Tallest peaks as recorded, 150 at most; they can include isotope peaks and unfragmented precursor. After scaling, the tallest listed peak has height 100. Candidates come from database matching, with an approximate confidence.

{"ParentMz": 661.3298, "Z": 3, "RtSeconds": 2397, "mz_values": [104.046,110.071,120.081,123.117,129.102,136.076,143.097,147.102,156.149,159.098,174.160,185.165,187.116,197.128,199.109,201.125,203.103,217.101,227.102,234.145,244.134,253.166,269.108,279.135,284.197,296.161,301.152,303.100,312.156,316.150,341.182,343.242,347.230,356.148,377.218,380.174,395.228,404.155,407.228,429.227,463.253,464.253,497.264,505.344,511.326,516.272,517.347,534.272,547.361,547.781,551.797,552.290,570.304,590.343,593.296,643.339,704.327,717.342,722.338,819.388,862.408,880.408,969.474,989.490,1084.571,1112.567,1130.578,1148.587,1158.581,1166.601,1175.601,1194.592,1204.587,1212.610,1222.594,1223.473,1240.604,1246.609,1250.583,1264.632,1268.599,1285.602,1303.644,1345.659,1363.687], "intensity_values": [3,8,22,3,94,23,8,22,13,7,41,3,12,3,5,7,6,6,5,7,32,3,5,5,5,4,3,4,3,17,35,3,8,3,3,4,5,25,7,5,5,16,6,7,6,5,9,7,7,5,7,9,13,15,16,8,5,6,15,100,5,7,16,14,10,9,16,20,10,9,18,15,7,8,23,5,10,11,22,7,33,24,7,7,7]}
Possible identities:
#1 LSATQSEYLGIPEEGPYK	0.99
Formula: C89H136N20O31
Calculated monoisotopic mass: 1980.9680 Da
Observed mass: 1980.968 Da
Fragment ions: y1-H2O+ (129.102), immonium Y (136.076), b2+ (201.125), int. LGI (284.197), int. ATQ (301.152), int. PEE (356.148), y3+ (407.228), y4+ (464.253), y10++ (551.797), y5+ (593.296), y6-H2O+ (704.327), b7+ (717.342), y6+ (722.338), y7+ (819.388), b8-H2O+ (862.408), b8+ (880.408), y9+ (989.490), y10-H2O+ (1084.571)

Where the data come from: Cleaved with trypsin.